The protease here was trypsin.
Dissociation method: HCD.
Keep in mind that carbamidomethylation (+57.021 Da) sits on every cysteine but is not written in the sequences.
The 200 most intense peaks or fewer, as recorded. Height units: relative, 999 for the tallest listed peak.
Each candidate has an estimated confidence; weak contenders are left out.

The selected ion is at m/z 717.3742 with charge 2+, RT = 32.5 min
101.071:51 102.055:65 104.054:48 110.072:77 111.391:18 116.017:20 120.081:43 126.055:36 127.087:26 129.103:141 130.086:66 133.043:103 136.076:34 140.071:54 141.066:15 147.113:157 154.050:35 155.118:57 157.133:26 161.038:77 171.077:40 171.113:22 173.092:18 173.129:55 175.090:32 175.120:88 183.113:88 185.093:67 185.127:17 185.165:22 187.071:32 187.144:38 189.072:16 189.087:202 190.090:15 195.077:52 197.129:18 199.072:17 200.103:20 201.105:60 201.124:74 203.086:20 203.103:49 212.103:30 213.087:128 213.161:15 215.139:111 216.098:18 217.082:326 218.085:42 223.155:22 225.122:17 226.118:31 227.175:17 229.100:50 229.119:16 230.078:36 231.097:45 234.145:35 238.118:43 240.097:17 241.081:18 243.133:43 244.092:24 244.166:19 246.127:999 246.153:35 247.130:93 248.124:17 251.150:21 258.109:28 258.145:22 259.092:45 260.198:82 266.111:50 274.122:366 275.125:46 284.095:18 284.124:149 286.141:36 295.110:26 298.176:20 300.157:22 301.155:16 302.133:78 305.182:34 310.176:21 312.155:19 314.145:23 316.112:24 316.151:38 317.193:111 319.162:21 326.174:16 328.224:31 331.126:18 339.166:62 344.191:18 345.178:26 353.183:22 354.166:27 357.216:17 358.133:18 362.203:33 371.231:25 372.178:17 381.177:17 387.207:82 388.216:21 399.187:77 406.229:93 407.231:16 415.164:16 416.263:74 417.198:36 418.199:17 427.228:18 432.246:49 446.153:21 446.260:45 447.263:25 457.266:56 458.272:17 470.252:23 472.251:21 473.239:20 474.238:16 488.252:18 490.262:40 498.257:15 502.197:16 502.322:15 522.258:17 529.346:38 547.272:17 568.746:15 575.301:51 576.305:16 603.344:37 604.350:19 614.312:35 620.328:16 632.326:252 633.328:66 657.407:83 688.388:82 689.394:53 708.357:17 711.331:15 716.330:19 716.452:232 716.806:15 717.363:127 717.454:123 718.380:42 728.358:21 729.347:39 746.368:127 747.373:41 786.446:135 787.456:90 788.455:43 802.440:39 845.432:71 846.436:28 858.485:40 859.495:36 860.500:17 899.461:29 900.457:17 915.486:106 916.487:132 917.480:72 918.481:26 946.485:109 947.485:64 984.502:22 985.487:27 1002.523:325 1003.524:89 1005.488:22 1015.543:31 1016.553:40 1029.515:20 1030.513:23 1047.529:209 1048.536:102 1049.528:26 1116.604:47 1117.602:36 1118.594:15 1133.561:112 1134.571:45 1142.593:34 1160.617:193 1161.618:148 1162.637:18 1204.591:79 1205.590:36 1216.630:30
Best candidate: CILTTVNPETGTK (99%)
Mods: only the fixed ones
Elemental formula: C60H104N16O22S
Calculated monoisotopic mass: 1432.7232 Da
Matched intensity: 35%
Backbone bonds with an ion: 10 of 12
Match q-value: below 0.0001
Order not fixed by the main ion series: C1-I2, G11-T12
Labelled peaks:
102.055: imm E
129.103: y1-H2O
130.086: y1-NH3
133.043: a1
147.113: y1
246.127: a2
247.130: a2 isotope
274.122: b2
275.125: b2 isotope
305.182: y3
328.224: int. ILT
387.207: b3
388.216: y4-H2O
406.229: y4
407.231: y4 isotope
488.252: b4
614.312: y6-H2O
632.326: y6
633.328: y6 isotope
728.358: y7-H2O
729.347: y7-NH3
746.368: y7
747.373: y7 isotope
845.432: y8
846.436: y8 isotope
899.461: b8
900.457: b8 isotope
946.485: y9
947.485: y9 isotope
1029.515: y10-H2O
1030.513: y10-NH3
1047.529: y10
1048.536: y10 isotope
1160.617: y11
1161.618: y11 isotope
Apparently also in the isolation window: ETAMSEEQLVAAR (2+), giving y1 175.120, b2 231.097, b3 302.133, y3 317.193, y4 416.263, y5 529.346, y6 657.407, y7 786.446, y8 915.486, y9 1002.523, y10 1133.561